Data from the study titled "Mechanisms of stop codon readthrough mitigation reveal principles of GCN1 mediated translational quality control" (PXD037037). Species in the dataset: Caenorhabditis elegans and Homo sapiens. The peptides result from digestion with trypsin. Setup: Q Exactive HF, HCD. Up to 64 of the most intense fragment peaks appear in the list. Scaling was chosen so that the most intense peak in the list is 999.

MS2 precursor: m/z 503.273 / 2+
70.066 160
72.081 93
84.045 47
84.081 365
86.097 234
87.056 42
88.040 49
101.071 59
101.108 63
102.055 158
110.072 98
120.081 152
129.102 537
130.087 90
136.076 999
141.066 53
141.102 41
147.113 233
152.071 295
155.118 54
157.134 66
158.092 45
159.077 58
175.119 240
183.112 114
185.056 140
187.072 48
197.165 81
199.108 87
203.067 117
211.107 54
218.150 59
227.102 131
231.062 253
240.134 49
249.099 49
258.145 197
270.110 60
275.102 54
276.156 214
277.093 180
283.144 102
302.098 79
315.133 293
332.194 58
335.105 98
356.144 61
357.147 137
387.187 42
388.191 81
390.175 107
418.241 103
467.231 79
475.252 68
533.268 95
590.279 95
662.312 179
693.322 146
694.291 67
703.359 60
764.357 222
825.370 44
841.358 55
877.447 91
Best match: KIAPEYER (99%)
Chemical formula: C45H72N12O14 | Calculated mass: 1004.5291 Da | Cleavages seen: 5 of 7 | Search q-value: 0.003 | From protein: Protein disulfide-isomerase (pdi-3, G5ED07) | Position in protein: 54-61 | Observed mass: 1004.531 Da | Order not fixed by the main ion series: P4-E5, Y6-E7
Fragment assignments: 70.066: Imm-P | 84.045: Imm-E-H2O | 84.081: Imm-K-NH3 | 86.097: Imm-L/I | 101.108: a1 | 102.055: Imm-E | 136.076: Imm-Y | 158.092: y1-NH3 | 175.119: y1 | 467.231: y3 | 693.322: y5 | 764.357: y6 | 877.447: y7
Probably mixed in: DDALDAQEK [z=2] - 147.113: y1 | 231.062: b2 | 276.156: y2 | 302.098: b3 | 475.252: y4 | 590.279: y5 | 703.359: y6